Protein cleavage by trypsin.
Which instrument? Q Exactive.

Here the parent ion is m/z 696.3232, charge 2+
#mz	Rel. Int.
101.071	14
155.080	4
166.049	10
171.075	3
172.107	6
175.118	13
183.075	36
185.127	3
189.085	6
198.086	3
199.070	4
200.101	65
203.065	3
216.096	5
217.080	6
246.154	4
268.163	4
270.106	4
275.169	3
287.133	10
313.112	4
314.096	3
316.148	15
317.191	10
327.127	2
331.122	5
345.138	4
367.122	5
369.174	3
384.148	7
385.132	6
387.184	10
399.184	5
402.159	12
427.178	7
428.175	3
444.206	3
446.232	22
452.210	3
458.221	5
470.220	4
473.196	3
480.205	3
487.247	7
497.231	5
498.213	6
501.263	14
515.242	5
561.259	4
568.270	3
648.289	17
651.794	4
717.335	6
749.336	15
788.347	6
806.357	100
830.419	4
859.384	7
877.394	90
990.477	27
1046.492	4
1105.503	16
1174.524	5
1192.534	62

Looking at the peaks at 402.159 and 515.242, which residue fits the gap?
Peak-to-peak difference 113.083; matches leucine or isoleucine (L/I), residue mass 113.084.

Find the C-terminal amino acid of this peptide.
R = arginine.

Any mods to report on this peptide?
No, none to report.

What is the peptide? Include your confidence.
AQSDLAGTSDEAAR
Estimated probability: 0.99
Next best: -

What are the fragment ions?
806.36 y(8)
877.39 y(9)
200.10 b(2)
1192.53 y(12)
183.08 b(2)-NH3
990.48 y(10)
446.23 y(4)
648.29 y(6)
1105.50 y(11)
316.15 int(SDL)
749.34 y(7)
101.07 Q immonium
175.12 y(1)
402.16 b(4)
387.18 int(SDLA)
287.13 b(3)
317.19 y(3)
384.15 b(4)-H2O
487.25 a(5)
859.38 y(9)-H2O
788.35 y(8)-H2O
172.11 a(2)
385.13 b(4)-NH3
498.21 b(5)-NH3
189.09 int(TS)
515.24 b(5)
331.12 int(QSD)
216.10 int(QS)
1174.52 y(12)-H2O
497.23 b(5)-H2O
561.26 y(5)
651.79 y(13)-H2O++
270.11 b(3)-NH3
313.11 int(QSD-H2O)
246.15 y(2)
203.07 int(SD)
185.13 int(LA)
198.09 int(QS-H2O)
444.21 int(QSDL)
171.08 int(TS-H2O)
568.27 b(6)-H2O